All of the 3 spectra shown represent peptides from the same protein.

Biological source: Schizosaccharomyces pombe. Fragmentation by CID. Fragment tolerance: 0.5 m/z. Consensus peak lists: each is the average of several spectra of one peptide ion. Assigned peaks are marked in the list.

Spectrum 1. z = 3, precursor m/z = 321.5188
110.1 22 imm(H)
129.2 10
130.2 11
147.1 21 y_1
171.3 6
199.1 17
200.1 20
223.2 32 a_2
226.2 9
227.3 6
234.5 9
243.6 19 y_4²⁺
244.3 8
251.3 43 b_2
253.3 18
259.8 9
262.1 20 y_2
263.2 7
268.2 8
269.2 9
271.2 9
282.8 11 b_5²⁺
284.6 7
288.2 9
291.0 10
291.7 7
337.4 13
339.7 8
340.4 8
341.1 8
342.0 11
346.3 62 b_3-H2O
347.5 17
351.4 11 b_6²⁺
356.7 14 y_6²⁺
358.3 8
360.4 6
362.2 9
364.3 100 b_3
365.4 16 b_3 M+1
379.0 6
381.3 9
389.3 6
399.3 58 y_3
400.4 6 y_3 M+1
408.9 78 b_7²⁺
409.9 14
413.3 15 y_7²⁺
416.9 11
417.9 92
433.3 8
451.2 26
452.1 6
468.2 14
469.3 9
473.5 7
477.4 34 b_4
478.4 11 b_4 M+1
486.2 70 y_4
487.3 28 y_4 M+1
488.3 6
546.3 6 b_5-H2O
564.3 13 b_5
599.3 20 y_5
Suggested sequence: HIILSHDK
Chance of being right: 99%

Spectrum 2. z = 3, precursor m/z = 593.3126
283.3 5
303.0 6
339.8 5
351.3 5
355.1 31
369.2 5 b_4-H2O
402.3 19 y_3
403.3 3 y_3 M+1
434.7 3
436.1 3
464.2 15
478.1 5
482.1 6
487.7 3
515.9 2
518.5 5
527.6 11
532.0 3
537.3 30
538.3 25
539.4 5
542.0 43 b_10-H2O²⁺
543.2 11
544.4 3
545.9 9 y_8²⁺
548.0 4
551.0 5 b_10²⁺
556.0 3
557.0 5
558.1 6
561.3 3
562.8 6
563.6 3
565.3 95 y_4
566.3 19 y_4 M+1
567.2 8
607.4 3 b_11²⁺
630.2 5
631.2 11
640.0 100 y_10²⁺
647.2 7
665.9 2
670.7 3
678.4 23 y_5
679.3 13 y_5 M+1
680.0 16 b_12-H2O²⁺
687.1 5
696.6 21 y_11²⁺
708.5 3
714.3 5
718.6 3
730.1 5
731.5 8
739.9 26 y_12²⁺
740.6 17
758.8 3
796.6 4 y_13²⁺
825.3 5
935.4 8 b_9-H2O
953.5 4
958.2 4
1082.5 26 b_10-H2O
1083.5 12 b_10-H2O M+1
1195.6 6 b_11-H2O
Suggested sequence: EGISLTSHQFIYVQR
Chance of being right: 99%

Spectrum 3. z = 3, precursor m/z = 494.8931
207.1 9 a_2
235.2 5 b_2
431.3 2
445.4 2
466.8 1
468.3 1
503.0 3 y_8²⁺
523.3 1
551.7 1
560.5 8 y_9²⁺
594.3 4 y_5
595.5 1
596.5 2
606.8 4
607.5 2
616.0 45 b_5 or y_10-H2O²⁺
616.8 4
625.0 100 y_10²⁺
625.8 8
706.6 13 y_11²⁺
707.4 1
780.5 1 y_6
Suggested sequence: AYEDHSWANYVK
Chance of being right: 99%

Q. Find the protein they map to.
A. Putative alpha,alpha-trehalose-phosphate synthase [UDP-forming] 106 kDa subunit (SPAC2E11.16c, O14081).

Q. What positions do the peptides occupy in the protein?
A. AYEDHSWANYVK (297-308), HIILSHDK (457-464), EGISLTSHQFIYVQR (561-575).

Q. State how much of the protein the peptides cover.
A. 35 of 944 residues covered (4%).